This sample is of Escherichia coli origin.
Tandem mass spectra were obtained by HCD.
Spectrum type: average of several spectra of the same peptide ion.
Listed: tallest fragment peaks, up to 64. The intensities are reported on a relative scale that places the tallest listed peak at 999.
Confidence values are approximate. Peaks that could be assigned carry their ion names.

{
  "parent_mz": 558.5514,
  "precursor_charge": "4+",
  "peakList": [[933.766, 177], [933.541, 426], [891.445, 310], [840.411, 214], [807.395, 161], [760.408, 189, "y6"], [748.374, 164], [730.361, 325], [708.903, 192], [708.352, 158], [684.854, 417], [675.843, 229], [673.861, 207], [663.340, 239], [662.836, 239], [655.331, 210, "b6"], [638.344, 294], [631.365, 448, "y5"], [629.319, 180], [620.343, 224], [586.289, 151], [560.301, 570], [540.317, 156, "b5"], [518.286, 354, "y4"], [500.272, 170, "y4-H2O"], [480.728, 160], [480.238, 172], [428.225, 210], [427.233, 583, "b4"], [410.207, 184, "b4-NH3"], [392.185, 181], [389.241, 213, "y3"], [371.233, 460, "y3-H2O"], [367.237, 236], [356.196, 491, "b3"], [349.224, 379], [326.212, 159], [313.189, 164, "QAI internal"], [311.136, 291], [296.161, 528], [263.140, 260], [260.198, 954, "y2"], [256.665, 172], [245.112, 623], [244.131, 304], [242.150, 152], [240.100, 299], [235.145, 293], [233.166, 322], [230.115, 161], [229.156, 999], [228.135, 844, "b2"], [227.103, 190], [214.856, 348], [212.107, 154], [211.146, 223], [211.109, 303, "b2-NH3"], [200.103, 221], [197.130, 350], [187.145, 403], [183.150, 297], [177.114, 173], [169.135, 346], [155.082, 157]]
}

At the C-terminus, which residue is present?
K, lysine.

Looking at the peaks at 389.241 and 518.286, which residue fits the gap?
Delta = 129.045; match: glutamate (E) (residue mass 129.043).

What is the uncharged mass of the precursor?
2230.176 Da, which is the difference m/z − 1.00728 multiplied by 4.

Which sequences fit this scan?
VQQAIDTITLLQM(+15.99)EIEELK, firm, 99%

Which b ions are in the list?
b2, b3, b4, b5 and b6.

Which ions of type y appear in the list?
y2, y3, y4, y5 and y6.

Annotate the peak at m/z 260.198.
m/z 260.198 = y2; the last 2 residues (LK), charge 1+.